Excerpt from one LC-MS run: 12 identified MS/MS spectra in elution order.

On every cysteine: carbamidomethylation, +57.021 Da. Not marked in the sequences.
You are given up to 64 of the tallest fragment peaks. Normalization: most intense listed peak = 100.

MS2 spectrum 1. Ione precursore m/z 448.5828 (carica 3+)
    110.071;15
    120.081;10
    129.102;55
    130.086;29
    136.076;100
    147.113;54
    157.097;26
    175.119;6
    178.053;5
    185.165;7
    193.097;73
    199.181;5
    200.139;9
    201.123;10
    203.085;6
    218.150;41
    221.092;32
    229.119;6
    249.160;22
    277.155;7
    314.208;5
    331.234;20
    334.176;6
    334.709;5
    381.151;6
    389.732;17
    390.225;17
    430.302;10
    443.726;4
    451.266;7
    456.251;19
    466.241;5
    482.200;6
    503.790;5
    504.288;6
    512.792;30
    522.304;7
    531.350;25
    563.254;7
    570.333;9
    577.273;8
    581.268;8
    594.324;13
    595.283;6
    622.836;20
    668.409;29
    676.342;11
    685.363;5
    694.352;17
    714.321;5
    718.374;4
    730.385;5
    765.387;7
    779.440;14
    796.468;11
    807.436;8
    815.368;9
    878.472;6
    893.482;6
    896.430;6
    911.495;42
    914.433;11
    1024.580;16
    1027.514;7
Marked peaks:
* 147.113 = y1
* 218.150 = y2
* 331.234 = y3
* 430.302 = y4
* 531.350 = y5
* 668.409 = y6
* 334.709 = y6^2
* 796.468 = y7
* 911.495 = y8
* 456.251 = y8^2
* 1024.580 = y9
* 512.792 = y9^2
* 594.324 = y10^2
* 622.836 = y11^2
* 157.097 = b2
* 914.433 = b8
* 130.086 = y1-NH3
* 200.139 = y2-H2O
* 201.123 = y2-NH3
* 314.208 = y3-NH3
* 779.440 = y7-NH3
* 389.732 = y7-H2O^2
* 390.225 = y7-NH3^2
* 893.482 = y8-H2O
* 503.790 = y9-H2O^2
* 896.430 = b8-H2O
* 129.102 = a2
* 193.097 = internal GY-CO
* 221.092 = internal GY
* 229.119 = internal LD
* 249.160 = internal YL-CO
* 277.155 = internal YL
* 334.176 = internal GYL
* 381.151 = internal DQH
* 451.266 = internal HTVL
* 466.241 = internal QHTV
* 482.200 = internal DQHT
* 110.071 = imm H
* 136.076 = imm Y
Match: VGYLDQHTVLAK
ID confidence: near certain, 99%

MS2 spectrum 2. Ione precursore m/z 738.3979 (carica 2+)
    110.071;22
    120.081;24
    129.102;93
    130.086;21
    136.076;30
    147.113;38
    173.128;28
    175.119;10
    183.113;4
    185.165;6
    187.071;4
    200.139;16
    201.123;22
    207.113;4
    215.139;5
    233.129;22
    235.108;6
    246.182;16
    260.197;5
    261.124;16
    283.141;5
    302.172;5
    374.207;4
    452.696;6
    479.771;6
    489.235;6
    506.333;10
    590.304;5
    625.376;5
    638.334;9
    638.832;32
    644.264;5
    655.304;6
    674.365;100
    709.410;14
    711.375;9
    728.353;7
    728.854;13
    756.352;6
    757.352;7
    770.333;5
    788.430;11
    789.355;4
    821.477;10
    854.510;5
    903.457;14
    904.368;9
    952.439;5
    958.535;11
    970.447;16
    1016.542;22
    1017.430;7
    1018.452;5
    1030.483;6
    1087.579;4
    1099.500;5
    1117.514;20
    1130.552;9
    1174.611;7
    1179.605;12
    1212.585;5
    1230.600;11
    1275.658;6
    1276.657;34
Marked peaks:
* 147.113 = y1
* 260.197 = y2
* 788.430 = y6
* 903.457 = y7
* 1016.542 = y8
* 1179.605 = y9
* 590.304 = y9^2
* 1276.657 = y10
* 638.832 = y10^2
* 200.139 = b2
* 129.102 = y1-H2O
* 130.086 = y1-NH3
* 183.113 = b2-NH3
* 374.207 = internal PYL
* 489.235 = internal PYLD
* 789.355 = internal PYLDYH
* 110.071 = imm H
* 136.076 = imm Y
Match: AKPYLDYHDLLK
ID confidence: near certain, 99%

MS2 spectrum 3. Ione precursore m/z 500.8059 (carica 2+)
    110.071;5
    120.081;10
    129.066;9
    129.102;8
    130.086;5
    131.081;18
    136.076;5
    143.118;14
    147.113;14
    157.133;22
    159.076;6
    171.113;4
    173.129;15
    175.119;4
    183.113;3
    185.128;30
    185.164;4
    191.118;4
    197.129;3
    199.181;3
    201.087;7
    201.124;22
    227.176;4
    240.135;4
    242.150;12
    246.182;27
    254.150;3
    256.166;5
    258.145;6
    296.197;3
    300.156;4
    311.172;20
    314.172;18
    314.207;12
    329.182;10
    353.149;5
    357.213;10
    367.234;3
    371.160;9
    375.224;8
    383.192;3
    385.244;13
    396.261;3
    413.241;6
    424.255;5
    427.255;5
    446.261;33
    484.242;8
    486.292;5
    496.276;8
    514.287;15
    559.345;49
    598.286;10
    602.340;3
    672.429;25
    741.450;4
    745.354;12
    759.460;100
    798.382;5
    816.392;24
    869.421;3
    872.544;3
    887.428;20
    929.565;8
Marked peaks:
* 147.113 = y1
* 246.182 = y2
* 375.224 = y3
* 446.261 = y4
* 559.345 = y5
* 672.429 = y6
* 759.460 = y7
* 872.544 = y8
* 929.565 = y9
* 129.066 = b2
* 242.150 = b3
* 329.182 = b4
* 129.102 = y1-H2O
* 130.086 = y1-NH3
* 357.213 = y3-H2O
* 741.450 = y7-H2O
* 311.172 = b4-H2O
* 424.255 = b5-H2O
* 143.118 = internal GI-CO
* 157.133 = internal IA-CO
* 171.113 = internal GI
* 173.129 = internal IS-CO
* 183.113 = internal IS-H2O
* 185.128 = internal IA
* 199.181 = internal II-CO
* 201.087 = internal AE
* 201.124 = internal IS
* 227.176 = internal II
* 240.135 = internal GIS-H2O
* 258.145 = internal GIS
* 296.197 = internal ISI-H2O
* 300.156 = internal AEV
* 314.172 = internal IAE
* 314.207 = internal ISI
* 385.244 = internal SIIA
* 413.241 = internal IAEV
* 427.255 = internal IIAE
Match: AGISIIAEVK
ID confidence: near certain, 99%

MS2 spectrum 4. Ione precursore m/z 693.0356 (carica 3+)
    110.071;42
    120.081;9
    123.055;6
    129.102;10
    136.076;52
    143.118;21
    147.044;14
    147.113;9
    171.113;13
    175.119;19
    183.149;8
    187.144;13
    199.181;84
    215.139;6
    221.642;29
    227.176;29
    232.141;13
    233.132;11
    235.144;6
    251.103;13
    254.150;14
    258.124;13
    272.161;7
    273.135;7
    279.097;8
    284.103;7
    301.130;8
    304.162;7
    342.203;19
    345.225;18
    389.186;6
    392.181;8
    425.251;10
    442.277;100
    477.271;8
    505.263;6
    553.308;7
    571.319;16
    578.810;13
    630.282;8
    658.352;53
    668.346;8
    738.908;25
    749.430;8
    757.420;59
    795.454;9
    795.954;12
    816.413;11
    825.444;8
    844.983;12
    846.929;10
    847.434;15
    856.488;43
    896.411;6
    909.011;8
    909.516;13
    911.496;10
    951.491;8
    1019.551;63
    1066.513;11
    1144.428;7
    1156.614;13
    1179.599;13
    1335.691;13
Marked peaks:
* 147.113 = y1
* 749.430 = y6
* 951.491 = y8
* 1066.513 = y9
* 1179.599 = y10
* 1335.691 = y12
* 668.346 = y12^2
* 846.929 = y16^2
* 171.113 = b2
* 272.161 = b3
* 816.413 = b16^2
* 129.102 = y1-H2O
* 847.434 = y7-NH3
* 254.150 = b3-H2O
* 143.118 = a2
* 120.081 = imm F
Match: GLTLSNGVGVIDSDFRGEIK
ID confidence: very likely, 90%

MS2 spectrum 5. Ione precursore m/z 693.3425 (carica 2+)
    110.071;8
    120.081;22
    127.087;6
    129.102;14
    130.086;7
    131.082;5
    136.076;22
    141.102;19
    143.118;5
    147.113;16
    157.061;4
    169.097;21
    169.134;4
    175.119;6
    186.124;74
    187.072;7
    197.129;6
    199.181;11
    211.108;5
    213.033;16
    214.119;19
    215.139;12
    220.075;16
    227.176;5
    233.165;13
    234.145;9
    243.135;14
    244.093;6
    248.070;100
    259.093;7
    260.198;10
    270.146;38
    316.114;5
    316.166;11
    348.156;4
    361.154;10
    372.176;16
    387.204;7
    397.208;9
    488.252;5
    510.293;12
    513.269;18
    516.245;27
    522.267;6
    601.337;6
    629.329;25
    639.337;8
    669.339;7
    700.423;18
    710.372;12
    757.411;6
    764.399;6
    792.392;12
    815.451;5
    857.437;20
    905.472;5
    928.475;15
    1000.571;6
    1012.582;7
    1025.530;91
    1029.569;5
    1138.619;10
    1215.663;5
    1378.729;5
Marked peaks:
* 147.113 = y1
* 234.145 = y2
* 397.208 = y3
* 510.293 = y4
* 639.337 = y5
* 710.372 = y6
* 857.437 = y7
* 928.475 = y8
* 1025.530 = y9
* 513.269 = y9^2
* 1138.619 = y10
* 248.070 = b2
* 361.154 = b3
* 129.102 = y1-H2O
* 130.086 = y1-NH3
* 220.075 = a2
* 141.102 = internal PA-CO
* 169.097 = internal PA
* 215.139 = internal EL-CO
* 243.135 = internal EL
* 316.166 = internal PAF
* 348.156 = internal FAE
* 387.204 = internal PAFA
* 516.245 = internal PAFAE
* 629.329 = internal PAFAEL
* 120.081 = imm F
* 136.076 = imm Y
Match: SCLPAFAELYSK
ID confidence: near certain, 99%
Probably co-isolated: NVLEEIYNTGKDPETIIK, 3+, precursor 692.70. Ions: b2 214.119, y2 260.198, y6 700.423, y7 815.451, y9 1000.571, y11 1215.663, y12 1378.729

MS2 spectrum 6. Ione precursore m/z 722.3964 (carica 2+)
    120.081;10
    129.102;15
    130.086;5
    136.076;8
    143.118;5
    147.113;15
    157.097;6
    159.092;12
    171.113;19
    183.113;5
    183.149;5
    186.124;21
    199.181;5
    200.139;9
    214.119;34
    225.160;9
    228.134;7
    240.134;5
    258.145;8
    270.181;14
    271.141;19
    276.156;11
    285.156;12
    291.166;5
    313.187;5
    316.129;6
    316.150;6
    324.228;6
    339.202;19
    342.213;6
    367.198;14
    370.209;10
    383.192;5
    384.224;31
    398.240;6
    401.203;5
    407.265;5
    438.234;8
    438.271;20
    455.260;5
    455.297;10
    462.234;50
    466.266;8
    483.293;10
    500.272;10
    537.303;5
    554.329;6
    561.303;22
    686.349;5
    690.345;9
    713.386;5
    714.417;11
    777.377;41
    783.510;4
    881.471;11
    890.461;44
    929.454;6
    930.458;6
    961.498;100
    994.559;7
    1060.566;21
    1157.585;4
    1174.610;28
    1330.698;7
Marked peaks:
* 147.113 = y1
* 276.156 = y2
* 462.234 = y3
* 561.303 = y4
* 690.345 = y5
* 777.377 = y6
* 890.461 = y7
* 961.498 = y8
* 1060.566 = y9
* 1174.610 = y10
* 1330.698 = y12
* 171.113 = b2
* 270.181 = b3
* 384.224 = b4
* 483.293 = b5
* 554.329 = b6
* 129.102 = y1-H2O
* 130.086 = y1-NH3
* 258.145 = y2-H2O
* 1157.585 = y10-NH3
* 367.198 = b4-NH3
* 466.266 = b5-NH3
* 537.303 = b6-NH3
* 143.118 = a2
* 455.297 = a5
* 713.386 = parent-H2O^2
* 157.097 = internal GV
* 186.124 = internal VN-CO
* 214.119 = internal VN
* 271.141 = internal GVN
* 285.156 = internal NVA
* 313.187 = internal VNV
* 316.129 = internal WE
* 316.150 = internal SEV
* 370.209 = internal GVNV
* 398.240 = internal NVAL
* 401.203 = internal ALSE
* 159.092 = imm W
Match: LGVNVALSEVWEK
ID confidence: near certain, 99%

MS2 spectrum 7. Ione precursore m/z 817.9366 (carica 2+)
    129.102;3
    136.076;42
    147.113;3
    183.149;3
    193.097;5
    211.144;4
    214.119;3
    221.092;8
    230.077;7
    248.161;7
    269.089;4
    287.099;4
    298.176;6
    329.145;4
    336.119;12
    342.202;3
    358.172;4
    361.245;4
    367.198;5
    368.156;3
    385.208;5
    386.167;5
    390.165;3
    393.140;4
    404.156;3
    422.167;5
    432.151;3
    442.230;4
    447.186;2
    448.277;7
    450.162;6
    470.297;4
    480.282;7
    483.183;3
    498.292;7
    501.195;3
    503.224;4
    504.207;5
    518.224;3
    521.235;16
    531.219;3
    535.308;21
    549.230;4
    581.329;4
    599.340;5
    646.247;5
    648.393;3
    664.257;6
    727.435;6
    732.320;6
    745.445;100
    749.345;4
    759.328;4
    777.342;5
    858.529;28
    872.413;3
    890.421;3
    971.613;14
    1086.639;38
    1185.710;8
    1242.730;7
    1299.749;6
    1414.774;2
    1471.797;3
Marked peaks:
* 147.113 = y1
* 248.161 = y2
* 361.245 = y3
* 448.277 = y4
* 535.308 = y5
* 648.393 = y6
* 745.445 = y7
* 858.529 = y8
* 971.613 = y9
* 1086.639 = y10
* 1185.710 = y11
* 1242.730 = y12
* 1299.749 = y13
* 1414.774 = y14
* 1471.797 = y15
* 221.092 = b2
* 336.119 = b3
* 393.140 = b4
* 450.162 = b5
* 549.230 = b6
* 664.257 = b7
* 777.342 = b8
* 890.421 = b9
* 129.102 = y1-H2O
* 727.435 = y7-H2O
* 432.151 = b5-H2O
* 531.219 = b6-H2O
* 646.247 = b7-H2O
* 759.328 = b8-H2O
* 872.413 = b9-H2O
* 193.097 = a2
* 422.167 = a5
* 521.235 = a6
* 749.345 = a8
* 183.149 = internal LP-CO
* 211.144 = internal LP
* 214.119 = internal GGV
* 230.077 = internal GDG
* 287.099 = internal GDGG
* 298.176 = internal PIS
* 329.145 = internal DGGV
* 342.202 = internal DLL
* 385.208 = internal GVDL
* 498.292 = internal PISSL
* 599.340 = internal PISSLT
* 136.076 = imm Y
Match: YGDGGVDLLPISSLTK
ID confidence: near certain, 99%

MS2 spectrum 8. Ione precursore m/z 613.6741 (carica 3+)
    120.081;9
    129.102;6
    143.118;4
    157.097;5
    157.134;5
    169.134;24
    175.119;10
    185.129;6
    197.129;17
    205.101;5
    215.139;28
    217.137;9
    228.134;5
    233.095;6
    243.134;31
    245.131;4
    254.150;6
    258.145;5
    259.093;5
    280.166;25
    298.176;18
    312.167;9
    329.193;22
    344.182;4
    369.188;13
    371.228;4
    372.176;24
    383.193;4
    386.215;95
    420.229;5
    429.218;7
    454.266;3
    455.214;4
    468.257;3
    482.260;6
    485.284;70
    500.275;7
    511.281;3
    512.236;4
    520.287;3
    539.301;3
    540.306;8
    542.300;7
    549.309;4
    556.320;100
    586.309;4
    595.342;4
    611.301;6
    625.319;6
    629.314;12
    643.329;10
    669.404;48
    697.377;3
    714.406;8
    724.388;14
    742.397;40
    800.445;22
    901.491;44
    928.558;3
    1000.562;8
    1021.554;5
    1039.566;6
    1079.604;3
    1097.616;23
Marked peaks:
* 175.119 = y1
* 329.193 = y3
* 386.215 = y4
* 485.284 = y5
* 556.320 = y6
* 669.404 = y7
* 800.445 = y8
* 901.491 = y9
* 1000.562 = y10
* 1097.616 = y11
* 549.309 = y11^2
* 243.134 = b2
* 372.176 = b3
* 586.309 = b5
* 643.329 = b6
* 742.397 = b7
* 1039.566 = b10
* 312.167 = y3-NH3
* 369.188 = y4-NH3
* 468.257 = y5-NH3
* 1079.604 = y11-H2O
* 540.306 = y11-H2O^2
* 625.319 = b6-H2O
* 724.388 = b7-H2O
* 1021.554 = b10-H2O
* 215.139 = a2
* 344.182 = a3
* 714.406 = a7
* 129.102 = internal GV-CO
* 157.097 = internal GV
* 157.134 = internal LA-CO
* 169.134 = internal VP-CO
* 185.129 = internal LA
* 197.129 = internal VP
* 205.101 = internal TM-CO
* 217.137 = internal ML-CO
* 228.134 = internal AVG
* 233.095 = internal TM
* 245.131 = internal ML
* 254.150 = internal GVP
* 258.145 = internal TGV
* 259.093 = internal EE
* 280.166 = internal PVT-H2O
* 298.176 = internal PVT
* 371.228 = internal LTGV
* 429.218 = internal PVTM
* 542.300 = internal PVTML
Match: LEELTGVPVTMLAVGPGR
ID confidence: near certain, 99%

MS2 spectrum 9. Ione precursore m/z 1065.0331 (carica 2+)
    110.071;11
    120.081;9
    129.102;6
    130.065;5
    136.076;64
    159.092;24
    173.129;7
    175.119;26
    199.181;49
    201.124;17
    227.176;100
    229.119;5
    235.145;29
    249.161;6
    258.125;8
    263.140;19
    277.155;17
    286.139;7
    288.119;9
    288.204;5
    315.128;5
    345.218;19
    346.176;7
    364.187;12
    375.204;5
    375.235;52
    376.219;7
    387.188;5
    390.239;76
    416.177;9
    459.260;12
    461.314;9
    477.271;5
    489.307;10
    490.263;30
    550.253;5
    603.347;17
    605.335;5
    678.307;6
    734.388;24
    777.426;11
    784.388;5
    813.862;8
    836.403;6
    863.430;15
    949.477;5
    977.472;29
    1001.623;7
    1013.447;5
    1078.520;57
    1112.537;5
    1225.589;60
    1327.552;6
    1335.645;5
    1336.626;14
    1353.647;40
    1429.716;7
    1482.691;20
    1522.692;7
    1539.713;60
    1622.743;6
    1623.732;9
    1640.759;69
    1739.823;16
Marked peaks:
* 175.119 = y1
* 288.204 = y2
* 375.235 = y3
* 490.263 = y4
* 603.347 = y5
* 734.388 = y6
* 863.430 = y7
* 977.472 = y8
* 1078.520 = y9
* 1225.589 = y10
* 1353.647 = y11
* 1482.691 = y12
* 1539.713 = y13
* 1640.759 = y14
* 1739.823 = y15
* 227.176 = b2
* 390.239 = b3
* 489.307 = b4
* 1335.645 = y11-H2O
* 1336.626 = y11-NH3
* 1522.692 = y13-NH3
* 1622.743 = y14-H2O
* 1623.732 = y14-NH3
* 199.181 = a2
* 461.314 = a4
* 229.119 = internal ID
* 235.145 = internal YV-CO
* 249.161 = internal LY-CO
* 263.140 = internal YV
* 277.155 = internal LY
* 288.119 = internal TGE
* 315.128 = internal GEQ
* 346.176 = internal YVT-H2O
* 364.187 = internal YVT
* 387.188 = internal VTGE
* 416.177 = internal TGEQ
* 477.271 = internal LYVT
* 120.081 = imm F
* 136.076 = imm Y
Match: ILYVTGEQFTNEMIDSIR
ID confidence: near certain, 99%
Probably co-isolated: ISVFDHGFLYGDGVFEGIR, 2+, precursor 1064.53. Ions: b2 201.124, y7 777.426, y9 949.477, y10 1112.537, y13 1429.716

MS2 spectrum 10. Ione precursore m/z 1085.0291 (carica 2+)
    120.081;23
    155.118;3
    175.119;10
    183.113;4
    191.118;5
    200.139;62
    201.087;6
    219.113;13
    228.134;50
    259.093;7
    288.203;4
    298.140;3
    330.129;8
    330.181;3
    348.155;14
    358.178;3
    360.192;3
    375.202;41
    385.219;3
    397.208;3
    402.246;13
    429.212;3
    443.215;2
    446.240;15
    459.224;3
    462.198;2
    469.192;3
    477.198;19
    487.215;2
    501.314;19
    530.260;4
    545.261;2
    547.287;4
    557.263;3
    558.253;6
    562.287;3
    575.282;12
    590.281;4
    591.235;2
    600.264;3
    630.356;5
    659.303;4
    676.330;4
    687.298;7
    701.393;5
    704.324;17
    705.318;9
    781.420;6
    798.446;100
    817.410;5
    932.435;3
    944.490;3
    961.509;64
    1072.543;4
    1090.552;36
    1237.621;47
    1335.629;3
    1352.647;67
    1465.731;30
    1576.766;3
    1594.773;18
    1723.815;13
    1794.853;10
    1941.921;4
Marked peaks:
* 175.119 = y1
* 288.203 = y2
* 402.246 = y3
* 501.314 = y4
* 630.356 = y5
* 701.393 = y6
* 798.446 = y7
* 961.509 = y8
* 1090.552 = y9
* 1237.621 = y10
* 1352.647 = y11
* 1465.731 = y12
* 1594.773 = y13
* 1723.815 = y14
* 1794.853 = y15
* 1941.921 = y16
* 228.134 = b2
* 375.202 = b3
* 446.240 = b4
* 575.282 = b5
* 704.324 = b6
* 817.410 = b7
* 932.435 = b8
* 385.219 = y3-NH3
* 781.420 = y7-NH3
* 944.490 = y8-NH3
* 1072.543 = y9-H2O
* 1335.629 = y11-NH3
* 1576.766 = y13-H2O
* 358.178 = b3-NH3
* 429.212 = b4-NH3
* 558.253 = b5-NH3
* 687.298 = b6-NH3
* 200.139 = a2
* 547.287 = a5
* 676.330 = a6
* 191.118 = internal FA-CO
* 201.087 = internal AE
* 219.113 = internal FA
* 259.093 = internal EE
* 298.140 = internal PAE
* 330.129 = internal AEE
* 348.155 = internal FAE
* 397.208 = internal PAEV
* 443.215 = internal AEEI
* 477.198 = internal FAEE
* 120.081 = imm F
Match: NIFAEEIDFEYPAEVNLR
ID confidence: near certain, 99%

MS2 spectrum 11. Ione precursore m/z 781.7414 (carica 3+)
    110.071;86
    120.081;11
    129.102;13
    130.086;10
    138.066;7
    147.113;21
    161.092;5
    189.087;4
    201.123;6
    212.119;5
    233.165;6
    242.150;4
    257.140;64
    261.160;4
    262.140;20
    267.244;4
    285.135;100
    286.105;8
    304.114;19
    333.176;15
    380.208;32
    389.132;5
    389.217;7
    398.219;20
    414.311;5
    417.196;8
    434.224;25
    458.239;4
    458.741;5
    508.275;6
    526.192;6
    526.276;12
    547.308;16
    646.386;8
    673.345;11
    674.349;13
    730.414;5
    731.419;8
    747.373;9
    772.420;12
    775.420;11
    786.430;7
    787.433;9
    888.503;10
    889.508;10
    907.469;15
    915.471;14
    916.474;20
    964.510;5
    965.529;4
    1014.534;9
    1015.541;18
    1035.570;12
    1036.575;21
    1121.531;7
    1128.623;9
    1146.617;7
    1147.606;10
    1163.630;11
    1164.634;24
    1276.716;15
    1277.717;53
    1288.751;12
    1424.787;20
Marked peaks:
* 147.113 = y1
* 965.529 = y9
* 1288.751 = y12
* 907.469 = y16^2
* 189.087 = b2
* 304.114 = b3
* 417.196 = b4
* 129.102 = y1-H2O
* 130.086 = y1-NH3
* 286.105 = b3-H2O
* 161.092 = a2
* 389.132 = internal PMC
* 526.192 = internal PMCH
* 110.071 = imm H
* 120.081 = imm F
Match: TSDIIPMCHPLLLSGIDVSFK
ID confidence: very likely, 90%
Probably co-isolated: HFIQFIEVLTADK, 2+, precursor 780.93. Ions: y2 262.140, b2 285.135, y3 333.176, b3 398.219, y4 434.224, b4 526.276, y5 547.308, b5 673.345, y7 775.420, b6 786.430, y8 888.503, b7 915.471, b8 1014.534, y9 1035.570, y10 1163.630, y11 1276.716

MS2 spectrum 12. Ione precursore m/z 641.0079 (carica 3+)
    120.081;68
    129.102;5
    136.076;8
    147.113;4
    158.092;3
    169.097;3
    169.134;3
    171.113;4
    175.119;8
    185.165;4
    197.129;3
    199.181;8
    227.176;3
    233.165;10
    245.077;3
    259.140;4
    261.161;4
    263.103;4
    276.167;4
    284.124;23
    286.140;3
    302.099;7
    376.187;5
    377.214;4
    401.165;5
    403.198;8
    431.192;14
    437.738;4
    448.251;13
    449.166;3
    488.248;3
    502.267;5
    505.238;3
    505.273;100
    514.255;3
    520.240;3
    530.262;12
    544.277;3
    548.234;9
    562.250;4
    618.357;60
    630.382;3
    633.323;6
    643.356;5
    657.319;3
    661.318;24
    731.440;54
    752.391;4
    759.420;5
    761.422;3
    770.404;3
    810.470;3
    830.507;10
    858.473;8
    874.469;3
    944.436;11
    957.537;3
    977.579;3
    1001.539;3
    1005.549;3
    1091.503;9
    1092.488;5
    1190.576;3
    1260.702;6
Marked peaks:
* 175.119 = y1
* 276.167 = y2
* 377.214 = y3
* 448.251 = y4
* 505.273 = y5
* 618.357 = y6
* 731.440 = y7
* 830.507 = y8
* 977.579 = y9
* 1260.702 = y12
* 261.161 = b2
* 376.187 = b3
* 562.250 = b5
* 661.318 = b6
* 944.436 = b9
* 1091.503 = b10
* 1190.576 = b11
* 158.092 = y1-NH3
* 259.140 = y2-NH3
* 488.248 = y5-NH3
* 233.165 = a2
* 633.323 = a6
* 169.097 = internal PA
* 169.134 = internal VP-CO
* 197.129 = internal VP
* 199.181 = internal LI-CO
* 227.176 = internal LI
* 245.077 = internal DE
* 263.103 = internal FD
* 284.124 = internal PAD
* 286.140 = internal EGV
* 302.099 = internal DEG
* 401.165 = internal DEGV
* 431.192 = internal PADF
* 449.166 = internal FDEG
* 530.262 = internal PADFV
* 120.081 = imm F
Match: IFDEGVPADFVLIGATTR
ID confidence: near certain, 99%
Probably co-isolated: LGEGTGAALM[+15.9949]FPMVEAALK, 3+, precursor 641.33. Ions: y1 147.113, b2 171.113, y6 630.382, b8 657.319, y7 761.422, b9 770.404, y8 858.473, y9 1005.549

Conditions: The analysed material came from Dehalobacter restrictus. Cleaved with trypsin. These are HCD spectra acquired on Orbitrap Exploris 480.